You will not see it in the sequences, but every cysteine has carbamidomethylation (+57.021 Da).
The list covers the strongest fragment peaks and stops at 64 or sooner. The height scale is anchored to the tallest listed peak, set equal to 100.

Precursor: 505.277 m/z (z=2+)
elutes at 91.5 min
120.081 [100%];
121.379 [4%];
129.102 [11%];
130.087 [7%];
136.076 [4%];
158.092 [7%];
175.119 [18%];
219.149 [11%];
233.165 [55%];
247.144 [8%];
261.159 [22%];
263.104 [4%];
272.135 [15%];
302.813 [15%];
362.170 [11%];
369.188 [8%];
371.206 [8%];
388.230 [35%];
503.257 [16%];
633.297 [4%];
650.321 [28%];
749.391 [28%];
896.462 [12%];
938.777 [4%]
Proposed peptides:
1) IFVFDVNR: very strong, 99%
Formula: C48H72N12O12; Calculated monoisotopic mass: 1008.5393 Da; Matched intensity: 88%; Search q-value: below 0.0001; Protein: Nitrogen regulatory protein P-II (glnB, B4EZV8); Residues: 91-98; Protein's organism: Proteus mirabilis; Precursor neutral mass: 1008.539 Da; Order not shown by the fragments: V6-N7
Identified fragments:
120.081 → F immonium
158.092 → y1-NH3+
175.119 → y1+
219.149 → internal FV-CO
233.165 → a2+
247.144 → internal FV
261.159 → b2+
263.104 → internal FD
272.135 → y2-NH3+
362.170 → internal VFD
371.206 → y3-NH3+
388.230 → y3+
503.257 → y4+
633.297 → y5-NH3+
650.321 → y5+
749.391 → y6+
896.462 → y7+

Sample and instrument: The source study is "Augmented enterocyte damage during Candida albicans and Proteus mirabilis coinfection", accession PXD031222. Organisms in this study: Candida albicans and Proteus mirabilis HI4320. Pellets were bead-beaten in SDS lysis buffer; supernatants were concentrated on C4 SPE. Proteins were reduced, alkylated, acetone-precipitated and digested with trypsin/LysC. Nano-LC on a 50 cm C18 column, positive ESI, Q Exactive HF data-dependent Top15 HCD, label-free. Recorded for this sample: strain: HI4320; medium: KBM cell culture medium; treatment: none (unconditioned medium); time: 5 h. Digested with trypsin. Instrument: Q Exactive HF.